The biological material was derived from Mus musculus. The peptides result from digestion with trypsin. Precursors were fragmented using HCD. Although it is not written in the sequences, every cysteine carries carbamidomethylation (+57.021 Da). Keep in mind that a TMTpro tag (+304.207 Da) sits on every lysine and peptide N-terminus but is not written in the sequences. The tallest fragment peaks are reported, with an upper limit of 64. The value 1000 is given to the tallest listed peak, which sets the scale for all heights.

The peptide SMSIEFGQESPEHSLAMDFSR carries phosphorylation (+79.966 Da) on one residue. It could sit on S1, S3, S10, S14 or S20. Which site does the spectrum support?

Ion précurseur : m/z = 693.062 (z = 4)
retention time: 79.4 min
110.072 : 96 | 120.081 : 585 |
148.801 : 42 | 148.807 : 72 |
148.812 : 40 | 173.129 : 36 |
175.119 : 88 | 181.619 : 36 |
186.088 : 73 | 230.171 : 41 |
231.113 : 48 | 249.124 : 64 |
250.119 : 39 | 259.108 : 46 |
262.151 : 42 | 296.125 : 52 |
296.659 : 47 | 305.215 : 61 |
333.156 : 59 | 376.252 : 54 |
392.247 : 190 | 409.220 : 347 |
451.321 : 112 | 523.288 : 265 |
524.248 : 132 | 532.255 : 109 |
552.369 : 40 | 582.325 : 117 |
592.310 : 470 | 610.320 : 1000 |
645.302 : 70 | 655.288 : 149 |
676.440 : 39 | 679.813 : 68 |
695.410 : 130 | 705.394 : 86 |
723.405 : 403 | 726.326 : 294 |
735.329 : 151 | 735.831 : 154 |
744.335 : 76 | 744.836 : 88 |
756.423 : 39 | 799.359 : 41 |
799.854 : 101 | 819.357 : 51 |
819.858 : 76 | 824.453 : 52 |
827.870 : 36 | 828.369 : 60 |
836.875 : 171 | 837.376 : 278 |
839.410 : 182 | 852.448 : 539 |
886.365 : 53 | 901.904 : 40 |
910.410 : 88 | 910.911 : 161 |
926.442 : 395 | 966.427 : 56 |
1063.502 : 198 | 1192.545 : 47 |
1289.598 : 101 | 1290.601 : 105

The peptide is SMSIEFGQES(+79.97)PEHSLAMDFSR; the site is S10. Checked against y9(2+) at 532.255, y8 at 926.442 and y9 at 1063.502: S10 fits, no fit for S14. Checked against b3 at 610.320, b4 at 723.405 and b5 at 852.448: S10 fits, no fit for S3. On the basis of b3 at 610.320, b4 at 723.405 and b5 at 852.448, the site that fits is S10, not S1.

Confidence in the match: near certain, 99%
Matched peaks: 175.119 y1; 262.151 y2; 409.220 y3; 524.248 y4; 655.288 y5; 726.326 y6; 839.410 y7; 926.442 y8; 1063.502 y9; 532.255 y9(2+); 1192.545 y10; 1289.598 y11; 645.302 y11(2+); 392.247 b1; 523.288 b2; 610.320 b3; 723.405 b4; 852.448 b5; 679.813 y12-H3PO4(2+); 744.335 y13-H3PO4(2+); 836.875 y15-H3PO4(2+); 910.410 y16-H3PO4(2+); 592.310 b3-H2O; 705.394 b4-H2O; 582.325 a3; 695.410 a4; 824.453 a5; 186.088 internal GQ; 333.156 internal FGQ; 110.072 imm(H); 120.081 imm(F); 305.215 cleaved tag; 744.836 y13-H3PO4(2+)+i; 837.376 y15-H3PO4(2+)+i; 910.911 y16-H3PO4(2+)+i; 1290.601 y11+i